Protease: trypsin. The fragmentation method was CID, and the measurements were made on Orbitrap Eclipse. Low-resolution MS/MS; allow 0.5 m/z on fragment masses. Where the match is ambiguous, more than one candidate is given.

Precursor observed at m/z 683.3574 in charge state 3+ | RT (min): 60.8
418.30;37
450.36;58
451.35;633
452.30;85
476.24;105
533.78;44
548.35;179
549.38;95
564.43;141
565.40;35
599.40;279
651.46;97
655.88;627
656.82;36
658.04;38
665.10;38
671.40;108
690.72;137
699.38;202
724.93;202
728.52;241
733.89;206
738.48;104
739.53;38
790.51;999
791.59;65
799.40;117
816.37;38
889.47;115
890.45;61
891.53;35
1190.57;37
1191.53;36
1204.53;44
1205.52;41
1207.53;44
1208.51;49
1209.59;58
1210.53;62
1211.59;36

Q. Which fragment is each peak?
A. 451.35 (y1 +K(+304.21)) | 564.43 (y2 +L) | 651.46 (y3 +S) | 738.48 (y4 +S) | 728.52 (y10(2+)) | 533.78 (b6(2+)) | 599.40 (b7(2+) +M) | 655.88 (b8(2+) +I) | 699.38 (b9(2+) +S) | 799.40 (b11(2+) +SL) | 733.89 (b10-H2O(2+)) | 790.51 (b11-H2O(2+)) | 452.30 (y1 M+1) | 739.53 (y4 M+1)

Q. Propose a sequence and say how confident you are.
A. (+304.21)-C(+57.02)QDETQMISSLK(+304.21)
Probability: 0.99
Close rivals: none found

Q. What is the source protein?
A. Epidermal growth factor receptor substrate 15-like 1 (EPS15L1, Q9UBC2), residues 470 to 481.